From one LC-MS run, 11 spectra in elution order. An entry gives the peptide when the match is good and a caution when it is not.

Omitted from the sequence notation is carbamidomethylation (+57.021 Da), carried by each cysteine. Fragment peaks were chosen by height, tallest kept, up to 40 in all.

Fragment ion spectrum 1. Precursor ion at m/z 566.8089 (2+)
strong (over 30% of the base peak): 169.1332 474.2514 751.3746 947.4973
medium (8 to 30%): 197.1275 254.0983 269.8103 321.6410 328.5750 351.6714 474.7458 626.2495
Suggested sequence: GKPVYLNGER
Confidence: 60%
Explained peaks:
int. PV-28: 169.1332
int. PV: 197.1275
y8^2: 474.2514
y6: 751.3746
y8: 947.4973

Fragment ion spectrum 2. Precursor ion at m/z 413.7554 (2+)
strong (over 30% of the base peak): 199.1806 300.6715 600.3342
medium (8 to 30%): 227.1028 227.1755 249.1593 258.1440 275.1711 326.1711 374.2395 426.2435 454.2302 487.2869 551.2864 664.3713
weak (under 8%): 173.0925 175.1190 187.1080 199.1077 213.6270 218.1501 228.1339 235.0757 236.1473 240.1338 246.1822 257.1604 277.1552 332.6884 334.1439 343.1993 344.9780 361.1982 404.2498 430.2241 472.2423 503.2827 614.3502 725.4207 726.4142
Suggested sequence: IIPEVQK
Confidence: 95%
Explained peaks:
int. PE-28: 199.1077
a2: 199.1806
int. PE: 227.1028
b2: 227.1755
int. VQ: 228.1339
y2-18: 257.1604
y2-17: 258.1440
y2: 275.1711
y5^2: 300.6715
int. PEV: 326.1711
y3: 374.2395
int. PEVQ: 454.2302
y4: 503.2827
y5: 600.3342

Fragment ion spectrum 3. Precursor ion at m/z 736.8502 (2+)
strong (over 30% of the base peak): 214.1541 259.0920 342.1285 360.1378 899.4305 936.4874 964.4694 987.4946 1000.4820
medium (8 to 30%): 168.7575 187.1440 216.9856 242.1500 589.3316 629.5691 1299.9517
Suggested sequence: EETITYM[+15.9949]ATQAAK
Confidence: 90%
Explained peaks:
b2: 259.0920
b3-18: 342.1285
b3: 360.1378
y6: 589.3316
y8: 899.4305
y9: 1000.4820

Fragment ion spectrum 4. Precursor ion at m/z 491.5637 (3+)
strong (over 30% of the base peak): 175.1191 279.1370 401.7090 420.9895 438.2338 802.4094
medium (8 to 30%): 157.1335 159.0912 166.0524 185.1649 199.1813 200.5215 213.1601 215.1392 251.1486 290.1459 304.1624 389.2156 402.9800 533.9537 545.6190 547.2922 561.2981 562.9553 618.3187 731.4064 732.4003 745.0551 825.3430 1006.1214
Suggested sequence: LHEDWSSGATVDR
Confidence: 99%
Explained peaks:
W immonium: 159.0912
y1: 175.1191
b2: 251.1486
y2: 290.1459
y3: 389.2156
y5: 561.2981
y6: 618.3187

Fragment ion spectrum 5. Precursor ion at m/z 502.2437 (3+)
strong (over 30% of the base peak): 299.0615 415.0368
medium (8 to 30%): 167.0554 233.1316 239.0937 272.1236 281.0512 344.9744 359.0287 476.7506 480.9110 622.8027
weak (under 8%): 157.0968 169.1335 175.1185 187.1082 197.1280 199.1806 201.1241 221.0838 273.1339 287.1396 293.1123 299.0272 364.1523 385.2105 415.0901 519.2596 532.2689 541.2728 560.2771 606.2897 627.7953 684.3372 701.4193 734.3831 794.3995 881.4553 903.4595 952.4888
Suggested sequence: M[+15.9949]LYEAFKECGIK
Confidence: 99%
Explained peaks:
b2-64: 197.1280
a2: 233.1316
y8^2: 476.7506
p-64^3: 480.9110
y9-18^2: 532.2689
y9^2: 541.2728
y5: 606.2897
y10^2: 622.8027
y6: 734.3831
y7: 881.4553
y8: 952.4888

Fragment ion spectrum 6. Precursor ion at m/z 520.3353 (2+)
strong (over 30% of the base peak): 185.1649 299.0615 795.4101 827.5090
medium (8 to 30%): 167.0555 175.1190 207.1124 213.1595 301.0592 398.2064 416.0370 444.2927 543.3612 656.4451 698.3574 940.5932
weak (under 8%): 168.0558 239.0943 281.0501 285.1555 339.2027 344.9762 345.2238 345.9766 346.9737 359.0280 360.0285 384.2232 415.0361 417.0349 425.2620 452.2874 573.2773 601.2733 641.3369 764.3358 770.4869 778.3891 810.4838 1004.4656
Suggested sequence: VIGNLVVVAR
Confidence: 99%
Explained peaks:
y1: 175.1190
a2: 185.1649
b2: 213.1595
int. IGN: 285.1555
y3: 345.2238
b4: 384.2232
y4: 444.2927
y5: 543.3612
y6: 656.4451
y7: 770.4869
y8-17: 810.4838
y8: 827.5090
y9: 940.5932

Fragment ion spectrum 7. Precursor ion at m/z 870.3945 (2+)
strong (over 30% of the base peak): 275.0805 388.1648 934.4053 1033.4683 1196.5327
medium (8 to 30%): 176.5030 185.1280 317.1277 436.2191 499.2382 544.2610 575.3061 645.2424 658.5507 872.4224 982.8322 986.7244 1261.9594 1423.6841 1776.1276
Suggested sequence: GVCNIYVDDEADLEK
Confidence: 90%
Explained peaks:
int. CN: 275.0805
b3: 317.1277
int. CNI: 388.1648
b5: 544.2610
y5: 575.3061
y8: 934.4053
y9: 1033.4683
y10: 1196.5327
y12: 1423.6841

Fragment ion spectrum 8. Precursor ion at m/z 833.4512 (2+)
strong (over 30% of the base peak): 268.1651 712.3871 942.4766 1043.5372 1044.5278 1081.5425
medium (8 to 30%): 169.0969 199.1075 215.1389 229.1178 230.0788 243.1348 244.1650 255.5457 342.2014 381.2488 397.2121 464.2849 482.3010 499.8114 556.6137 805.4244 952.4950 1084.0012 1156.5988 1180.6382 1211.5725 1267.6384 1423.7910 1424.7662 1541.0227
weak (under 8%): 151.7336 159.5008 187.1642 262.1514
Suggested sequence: EIPAVLTPHIGEFSR
Confidence: 90%
Explained peaks:
int. PA: 169.0969
int. TP: 199.1075
a2: 215.1389
b2: 243.1348
y2: 262.1514
int. PAV: 268.1651
int. IPAV: 381.2488
int. PAVLT: 482.3010
y13^2: 712.3871
y8: 942.4766
y9: 1043.5372
y10: 1156.5988
y13: 1423.7910

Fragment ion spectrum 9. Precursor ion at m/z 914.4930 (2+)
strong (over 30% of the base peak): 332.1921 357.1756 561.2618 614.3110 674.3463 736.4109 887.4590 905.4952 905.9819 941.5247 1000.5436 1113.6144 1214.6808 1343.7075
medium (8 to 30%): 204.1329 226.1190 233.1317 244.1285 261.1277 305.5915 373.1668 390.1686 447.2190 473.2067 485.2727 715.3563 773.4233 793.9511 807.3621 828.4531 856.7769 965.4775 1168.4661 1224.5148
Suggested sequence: AGIDKETLINVLNDGAGK
Confidence: 99%
Explained peaks:
y2: 204.1329
int. DK: 244.1285
y4: 332.1921
b4: 357.1756
y5: 447.2190
b5: 485.2727
y6: 561.2618
b6: 614.3110
y7: 674.3463
b7: 715.3563
y14^2: 736.4109
y8: 773.4233
b8: 828.4531
y9: 887.4590
p-18^2: 905.4952
p-17^2: 905.9819
b9: 941.5247
y10: 1000.5436
y11: 1113.6144
y12: 1214.6808
y13: 1343.7075

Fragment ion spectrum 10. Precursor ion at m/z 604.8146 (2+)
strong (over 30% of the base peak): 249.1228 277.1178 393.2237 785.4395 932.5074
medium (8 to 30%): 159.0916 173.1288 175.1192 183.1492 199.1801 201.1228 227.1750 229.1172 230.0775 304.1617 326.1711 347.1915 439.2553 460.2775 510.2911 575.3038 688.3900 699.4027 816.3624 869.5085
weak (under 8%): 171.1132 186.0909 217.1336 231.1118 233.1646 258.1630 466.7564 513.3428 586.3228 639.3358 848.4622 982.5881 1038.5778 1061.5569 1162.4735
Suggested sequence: FEFPIDLAEK
Confidence: 99%
Explained peaks:
int. ID-28: 201.1228
int. ID: 229.1172
a2: 249.1228
b2: 277.1178
int. PID: 326.1711
y3: 347.1915
y7^2: 393.2237
int. PIDL: 439.2553
y4: 460.2775
y8^2: 466.7564
int. PIDLA: 510.2911
y5: 575.3038
int. PIDLAE: 639.3358
y6: 688.3900
y7: 785.4395
y8: 932.5074
y9: 1061.5569

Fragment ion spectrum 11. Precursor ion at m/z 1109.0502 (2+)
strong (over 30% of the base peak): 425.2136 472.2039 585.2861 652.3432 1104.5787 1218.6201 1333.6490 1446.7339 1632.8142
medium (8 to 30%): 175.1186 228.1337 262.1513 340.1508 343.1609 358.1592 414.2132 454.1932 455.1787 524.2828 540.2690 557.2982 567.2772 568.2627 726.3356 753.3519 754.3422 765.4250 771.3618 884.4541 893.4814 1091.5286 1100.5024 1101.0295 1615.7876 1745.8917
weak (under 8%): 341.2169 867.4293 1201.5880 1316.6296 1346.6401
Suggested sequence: EDLNLWIDNPNQIQVYSR
Confidence: 99%
Explained peaks:
y1: 175.1186
int. LN: 228.1337
y2: 262.1513
b3-18: 340.1508
int. LNL: 341.2169
int. DLN: 343.1609
b3: 358.1592
int. NLW: 414.2132
y3: 425.2136
b4-18: 454.1932
b4-17: 455.1787
b4: 472.2039
y4: 524.2828
b5-18: 567.2772
b5-17: 568.2627
b5: 585.2861
y5: 652.3432
b6-18: 753.3519
b6-17: 754.3422
y6: 765.4250
b6: 771.3618
b7-17: 867.4293
b7: 884.4541
y7: 893.4814
y9: 1104.5787
y10-17: 1201.5880
y10: 1218.6201
y11-17: 1316.6296
y11: 1333.6490
y12: 1446.7339
y13-17: 1615.7876
y13: 1632.8142
y14: 1745.8917

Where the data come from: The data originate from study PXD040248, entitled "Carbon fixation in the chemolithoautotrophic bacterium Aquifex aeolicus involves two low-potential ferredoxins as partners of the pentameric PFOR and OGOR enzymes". The sample material stems from Aquifex aeolicus. Sample details: strain: VF5; material: cells; medium: SME mineral medium with H2/CO2 and thiosulfate; time: late exponential phase; extract: soluble fraction. Proteins were subjected to digestion with trypsin. The measurements used Q Exactive as the mass spectrometer and HCD for fragmentation.